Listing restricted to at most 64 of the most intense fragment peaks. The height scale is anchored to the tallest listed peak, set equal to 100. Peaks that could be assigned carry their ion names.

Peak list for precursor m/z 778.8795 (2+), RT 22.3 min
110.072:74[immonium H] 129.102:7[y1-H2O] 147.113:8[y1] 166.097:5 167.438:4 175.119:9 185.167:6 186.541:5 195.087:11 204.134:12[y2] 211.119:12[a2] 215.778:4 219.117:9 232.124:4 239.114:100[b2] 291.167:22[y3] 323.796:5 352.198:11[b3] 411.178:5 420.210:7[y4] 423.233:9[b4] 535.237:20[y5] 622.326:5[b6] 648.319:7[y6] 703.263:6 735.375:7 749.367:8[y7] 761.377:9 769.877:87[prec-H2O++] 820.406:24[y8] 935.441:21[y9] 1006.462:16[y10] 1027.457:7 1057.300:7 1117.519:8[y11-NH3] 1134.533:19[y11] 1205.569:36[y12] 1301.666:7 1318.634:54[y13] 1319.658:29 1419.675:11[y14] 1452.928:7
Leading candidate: HTIAQAN[Deamidated]ATLDESGK [0.99]
Modifications: deamidation on N7; Theoretical neutral mass: 1555.7478 Da; Precursor mass error: -2.2 ppm; Explained intensity: 80%; Backbone bonds with an ion: 14 of 14; Protein: DNA-directed RNA polymerase subunit beta (rpoB, A1B015); Position in protein: 638-652; Species: Paracoccus denitrificans; Measured neutral mass: 1555.744 Da

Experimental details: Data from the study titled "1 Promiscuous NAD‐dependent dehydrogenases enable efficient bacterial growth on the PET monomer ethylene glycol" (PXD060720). The sample was sourced from Paracoccus denitrificans SD1. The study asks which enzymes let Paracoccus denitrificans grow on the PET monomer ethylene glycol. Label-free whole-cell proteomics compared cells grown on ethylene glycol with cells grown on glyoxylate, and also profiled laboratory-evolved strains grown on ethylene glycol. Conditions of this sample: material: cells. The peptides come from proteins digested with trypsin. Precursors were fragmented using HCD; instrument: Orbitrap Exploris 480.